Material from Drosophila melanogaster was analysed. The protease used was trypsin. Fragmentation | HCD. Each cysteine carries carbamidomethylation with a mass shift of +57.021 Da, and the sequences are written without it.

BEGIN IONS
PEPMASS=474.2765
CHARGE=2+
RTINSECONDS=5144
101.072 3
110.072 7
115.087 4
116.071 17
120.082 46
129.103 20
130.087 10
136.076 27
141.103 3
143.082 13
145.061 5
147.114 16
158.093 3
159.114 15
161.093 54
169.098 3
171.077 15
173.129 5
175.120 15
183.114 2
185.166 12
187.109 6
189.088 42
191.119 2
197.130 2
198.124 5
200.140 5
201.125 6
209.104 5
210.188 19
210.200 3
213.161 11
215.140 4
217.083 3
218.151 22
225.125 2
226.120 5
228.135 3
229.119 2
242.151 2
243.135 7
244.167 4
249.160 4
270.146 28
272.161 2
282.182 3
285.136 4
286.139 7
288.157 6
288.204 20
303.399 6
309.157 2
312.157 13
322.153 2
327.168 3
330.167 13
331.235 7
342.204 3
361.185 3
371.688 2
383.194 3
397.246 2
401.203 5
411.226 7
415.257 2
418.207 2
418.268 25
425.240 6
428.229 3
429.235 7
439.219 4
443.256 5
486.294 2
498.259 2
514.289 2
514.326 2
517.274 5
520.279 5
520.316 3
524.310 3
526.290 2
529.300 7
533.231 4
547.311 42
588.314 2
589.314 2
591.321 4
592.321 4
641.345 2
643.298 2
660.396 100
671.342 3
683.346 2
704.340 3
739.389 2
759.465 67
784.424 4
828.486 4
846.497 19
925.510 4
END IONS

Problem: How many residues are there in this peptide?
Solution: Its length is 9 residues.

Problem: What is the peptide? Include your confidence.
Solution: {"TSVLESIAK": 0.99}

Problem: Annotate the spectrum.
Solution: 129.10 -> y1-H2O+; 130.09 -> y1-NH3+; 147.11 -> y1+; 159.11 -> internal SV-CO; 161.09 -> a2+; 169.10 -> internal SV-H2O; 171.08 -> b2-H2O+; 185.17 -> internal VL-CO; 187.11 -> internal SV; 189.09 -> b2+; 200.14 -> y2-H2O+; 201.13 -> y2-NH3+; 213.16 -> internal VL; 215.14 -> internal LE-CO; 217.08 -> internal ES; 218.15 -> y2+; 225.13 -> internal LE-H2O; 243.14 -> internal LE; 270.15 -> b3-H2O+; 272.16 -> internal SIA; 288.16 -> b3+; 312.16 -> internal LES-H2O; 330.17 -> internal LES; 331.24 -> y3+; 342.20 -> internal VLE; 401.20 -> internal ESIA; 418.27 -> y4+; 429.24 -> internal SVLE; 443.26 -> internal LESI; 529.30 -> y5-H2O+; 547.31 -> y5+; 660.40 -> y6+; 759.47 -> y7+; 828.49 -> y8-H2O+; 846.50 -> y8+

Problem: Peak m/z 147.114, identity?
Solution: m/z 147.114 = y1+; the last residue (K), charge 1+.

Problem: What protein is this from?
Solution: Dynamin-like GTPase OPA1, mitochondrial (Opa1, A1Z9N0), residues 313 to 321; number of other genes with the same peptide: 1.